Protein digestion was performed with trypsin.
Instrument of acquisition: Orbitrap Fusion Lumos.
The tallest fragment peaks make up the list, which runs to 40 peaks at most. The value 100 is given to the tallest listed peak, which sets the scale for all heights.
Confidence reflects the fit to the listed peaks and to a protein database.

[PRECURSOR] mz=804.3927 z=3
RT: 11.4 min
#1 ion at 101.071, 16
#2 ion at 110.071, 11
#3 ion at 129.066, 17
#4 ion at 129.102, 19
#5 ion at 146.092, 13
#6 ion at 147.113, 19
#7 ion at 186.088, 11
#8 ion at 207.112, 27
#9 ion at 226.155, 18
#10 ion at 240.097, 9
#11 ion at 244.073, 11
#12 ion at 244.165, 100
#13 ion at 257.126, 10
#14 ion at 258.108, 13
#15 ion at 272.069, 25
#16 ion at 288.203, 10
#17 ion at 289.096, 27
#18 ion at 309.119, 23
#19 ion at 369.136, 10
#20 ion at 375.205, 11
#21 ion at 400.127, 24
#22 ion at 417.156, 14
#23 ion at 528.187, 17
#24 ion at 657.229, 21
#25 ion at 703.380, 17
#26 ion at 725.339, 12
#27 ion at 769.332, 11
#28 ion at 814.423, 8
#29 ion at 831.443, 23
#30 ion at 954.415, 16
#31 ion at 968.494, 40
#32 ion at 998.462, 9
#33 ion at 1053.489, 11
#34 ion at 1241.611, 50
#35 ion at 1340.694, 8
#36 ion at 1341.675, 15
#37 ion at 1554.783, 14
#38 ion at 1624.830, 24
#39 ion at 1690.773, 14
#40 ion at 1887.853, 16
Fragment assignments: y1 147.113, y2 244.165, y3 375.205, y7 703.380, y8 831.443, y9 968.494, y11 1241.611, y12 1340.694, y15 1624.830, b2 289.096, b3 417.156, y1-H2O 129.102, y2-H2O 226.155, y8-NH3 814.423, b2-NH3 272.069, b3-NH3 400.127, b4-NH3 528.187, b5-NH3 657.229, b6-H2O 769.332, b8-H2O 954.415, b9-H2O 1053.489, b14-H2O 1690.773, a1 101.071, int(AG) 129.066, int(AN) 186.088, int(QE-H2O) 240.097, int(QQ) 257.126, int(QE) 258.108, H immonium 110.071
Peptide candidates:
#1 QC[+57.0215]QQEIANVVC[+57.0215]LHQAGSLMPK (confidence 0.99)
PTMs: carbamidomethylation on C2 and carbamidomethylation on C11
Monoisotopic mass: 2410.1556 Da
Precursor mass error: +0.3 ppm
Matched intensity: 79%
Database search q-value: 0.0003
Residues whose order the peaks leave open: Q1-C2, Q4-I6, A7-V9, C11-L12, A15-L18